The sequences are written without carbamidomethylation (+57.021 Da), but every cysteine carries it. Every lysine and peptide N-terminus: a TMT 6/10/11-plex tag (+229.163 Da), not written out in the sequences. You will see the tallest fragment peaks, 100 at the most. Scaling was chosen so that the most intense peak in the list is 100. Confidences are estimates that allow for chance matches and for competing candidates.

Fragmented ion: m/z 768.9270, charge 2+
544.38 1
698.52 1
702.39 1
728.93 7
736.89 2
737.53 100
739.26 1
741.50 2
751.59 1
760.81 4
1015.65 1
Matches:
  NNSLNELM[Oxidation]K, toss-up
Measured neutral mass: 1535.839 Da
Explained peaks:
mz,ion
760.81,precursor-NH3++

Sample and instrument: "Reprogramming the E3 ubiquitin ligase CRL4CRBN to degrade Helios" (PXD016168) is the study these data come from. The sample comes from Homo sapiens. Protease used: trypsin. Setup: Orbitrap Fusion Lumos, CID. MS2 resolution: low (0.5 m/z tolerance).